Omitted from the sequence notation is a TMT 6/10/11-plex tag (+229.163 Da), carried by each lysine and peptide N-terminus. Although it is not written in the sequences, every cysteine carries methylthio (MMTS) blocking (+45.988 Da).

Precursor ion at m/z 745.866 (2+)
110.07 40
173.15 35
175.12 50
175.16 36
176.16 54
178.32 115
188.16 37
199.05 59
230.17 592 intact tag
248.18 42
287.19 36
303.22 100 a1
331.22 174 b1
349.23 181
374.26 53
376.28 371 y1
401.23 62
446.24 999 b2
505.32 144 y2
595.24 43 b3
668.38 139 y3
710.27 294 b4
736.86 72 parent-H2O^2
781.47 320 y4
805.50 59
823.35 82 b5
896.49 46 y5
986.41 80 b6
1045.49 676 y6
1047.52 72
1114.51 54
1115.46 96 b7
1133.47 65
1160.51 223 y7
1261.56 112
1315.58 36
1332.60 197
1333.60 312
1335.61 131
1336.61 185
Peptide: TN[Deamidated]CDLYEK
ID confidence: 99%
Modifications: deamidation on N2
Elemental formula: C58[13C]8H105N11[15N]2O21S2
Calculated monoisotopic mass: 1489.7198 Da
Explained intensity: 69%
Cleavages seen: 7 of 7
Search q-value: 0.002
From protein: Albumin (Alb, P07724)
Protein positions: 414-421
Residues the ladder does not order: none

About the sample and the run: In terms of species, the sample is from Mus musculus. Recorded for this sample: strain: C57BL/6J; material: quadriceps muscle; extract: TiO2 phosphopeptide enrichment (acetyl-lysine flow-through); sex: female; mixed groups: young, aged, aged + Corylin, pooled reference. Proteolysis: trypsin. MS/MS acquired on Orbitrap Fusion Lumos.